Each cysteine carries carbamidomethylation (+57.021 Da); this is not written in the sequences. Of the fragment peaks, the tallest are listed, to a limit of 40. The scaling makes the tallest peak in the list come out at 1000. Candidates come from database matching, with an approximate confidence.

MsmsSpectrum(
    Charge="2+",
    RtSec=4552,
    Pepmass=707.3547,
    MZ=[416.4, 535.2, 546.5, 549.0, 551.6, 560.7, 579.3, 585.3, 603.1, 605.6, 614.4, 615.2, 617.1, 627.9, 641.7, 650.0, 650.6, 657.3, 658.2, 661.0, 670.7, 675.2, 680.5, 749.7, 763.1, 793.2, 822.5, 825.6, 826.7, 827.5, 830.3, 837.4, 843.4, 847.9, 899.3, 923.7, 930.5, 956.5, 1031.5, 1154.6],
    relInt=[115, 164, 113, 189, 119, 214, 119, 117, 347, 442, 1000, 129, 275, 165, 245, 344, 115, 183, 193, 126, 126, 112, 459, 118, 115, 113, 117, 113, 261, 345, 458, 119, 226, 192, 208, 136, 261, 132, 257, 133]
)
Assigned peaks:
y3 416.4
y4 579.3
y10-H2O++ 605.6
y10++ 614.4
y11++ 650.0
y5 680.5
y6 843.4
y7 930.5
y8 1031.5
b10 1154.6
Potential peptides:
  DAPVTSYTYRQI (very high)
Modifications: none | Chemical formula: C63H96N16O21 | Theoretical neutral mass: 1412.6936 Da | Error: +0.9 ppm | Explained intensity: 38% | Backbone bonds with an ion: 9 of 11 | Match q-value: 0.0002 | Protein: L-2-aminoadipate reductase (lys1, P40976) | Taxon: Schizosaccharomyces pombe | Neutral mass: 1412.695 Da | Residues the ladder does not order: P3-V4, Q11-I12

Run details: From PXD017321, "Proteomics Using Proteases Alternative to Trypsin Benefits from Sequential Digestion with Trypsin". The sample derives from Schizosaccharomyces pombe OY26. Conditions of this sample: strain: oy26; material: whole cell lysate; extract: in-gel digest with AspN. The proteins underwent Asp-N digestion. MS/MS on LTQ Orbitrap Elite, fragmentation by CID. Fragment tolerance: 0.5 m/z.